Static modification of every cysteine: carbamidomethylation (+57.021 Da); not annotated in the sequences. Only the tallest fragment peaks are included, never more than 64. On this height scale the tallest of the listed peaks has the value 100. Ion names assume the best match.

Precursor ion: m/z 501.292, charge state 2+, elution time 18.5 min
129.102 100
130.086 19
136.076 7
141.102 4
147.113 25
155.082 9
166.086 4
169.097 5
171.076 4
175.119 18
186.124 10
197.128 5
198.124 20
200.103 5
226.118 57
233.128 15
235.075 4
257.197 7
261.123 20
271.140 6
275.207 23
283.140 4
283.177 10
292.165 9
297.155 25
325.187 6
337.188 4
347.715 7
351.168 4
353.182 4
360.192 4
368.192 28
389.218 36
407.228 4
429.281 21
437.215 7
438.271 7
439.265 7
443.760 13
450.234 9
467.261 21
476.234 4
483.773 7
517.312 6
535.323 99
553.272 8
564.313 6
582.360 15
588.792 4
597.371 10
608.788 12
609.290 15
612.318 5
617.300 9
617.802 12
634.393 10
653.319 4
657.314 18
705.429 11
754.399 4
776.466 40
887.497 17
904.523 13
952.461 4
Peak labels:
129.102,y1-18
535.323,y4
226.118,b2
776.466,y7
389.218,int(PYK)
368.192,b4
297.155,b3
147.113,y1
275.207,y2
467.261,b5
198.124,a2
261.123,int(PY)
130.086,y1-17
887.497,y8-17
233.128,int(PY-28)
904.523,y8
705.429,y6
634.393,y5
292.165,int(YK)
450.234,b5-17
438.271,y3
439.265,a5
257.197,y2-18
136.076,immonium Y
271.140,int(QAA)
564.313,b6
517.312,y4-18
200.103,int(QA)
197.128,int(VP)
351.168,b4-17
360.192,int(VPY)
Sequence: PQAAVPYKK
Conf.: 99%
PTMs: none
Matched intensity: 71%
Bonds covered: 8 of 8
Protein: Activity-dependent neuroprotector homeobox protein (ADNP, Q9H2P0)
Residues the ladder does not order: none

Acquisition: The biological source of the sample is Homo sapiens. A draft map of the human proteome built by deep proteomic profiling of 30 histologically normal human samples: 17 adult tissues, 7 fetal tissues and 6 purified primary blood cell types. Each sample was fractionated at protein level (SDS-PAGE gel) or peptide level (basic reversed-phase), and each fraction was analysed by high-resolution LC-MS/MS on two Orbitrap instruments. Recorded for this sample: clinical group: histologically normal; time: fetal; material: testis; extract: basic reversed-phase peptide fractionation; method: basic reversed-phase fractionation, LTQ Orbitrap Elite; fraction: 12. Ions fragmented via HCD.